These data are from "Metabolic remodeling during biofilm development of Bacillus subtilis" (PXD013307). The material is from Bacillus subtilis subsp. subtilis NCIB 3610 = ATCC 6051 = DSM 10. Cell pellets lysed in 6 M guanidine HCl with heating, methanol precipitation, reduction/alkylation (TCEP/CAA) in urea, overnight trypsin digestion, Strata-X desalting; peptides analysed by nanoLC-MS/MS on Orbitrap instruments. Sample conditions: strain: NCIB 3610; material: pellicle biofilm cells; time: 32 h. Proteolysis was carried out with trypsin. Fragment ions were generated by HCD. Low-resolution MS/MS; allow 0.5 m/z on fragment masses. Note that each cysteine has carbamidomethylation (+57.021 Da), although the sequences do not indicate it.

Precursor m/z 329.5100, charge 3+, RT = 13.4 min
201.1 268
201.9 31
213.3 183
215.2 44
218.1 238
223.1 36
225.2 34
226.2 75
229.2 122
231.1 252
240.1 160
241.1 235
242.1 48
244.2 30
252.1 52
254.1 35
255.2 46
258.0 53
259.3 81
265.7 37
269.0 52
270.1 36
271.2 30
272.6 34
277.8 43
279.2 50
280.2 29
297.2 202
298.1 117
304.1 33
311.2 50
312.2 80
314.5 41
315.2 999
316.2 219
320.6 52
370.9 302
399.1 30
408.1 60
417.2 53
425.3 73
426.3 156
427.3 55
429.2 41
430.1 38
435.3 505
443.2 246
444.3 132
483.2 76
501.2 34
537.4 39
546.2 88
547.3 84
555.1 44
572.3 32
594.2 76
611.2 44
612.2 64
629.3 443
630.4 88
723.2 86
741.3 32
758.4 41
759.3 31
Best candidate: VEEGEKPAK
Match confidence: confident, 99%
Molecular formula: C42H71N11O16; Calculated monoisotopic mass: 985.5080 Da; Precursor error: +0.1 ppm; Backbone bonds with an ion: 5 of 8; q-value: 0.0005; Protein's organism: Bacillus subtilis; Precursor neutral mass: 985.508 Da
Interpreted peaks: 201.1 (a2 or y2-17), 218.1 (y2), 229.2 (b2), 315.2 (y3 or y6(2+)), 370.9 (y7-18(2+)), 426.3 (y4-17), 427.3 (y4-17 iso1), 435.3 (y8-18(2+)), 443.2 (y4), 572.3 (y5), 629.3 (y6), 630.4 (y6 iso1), 758.4 (y7)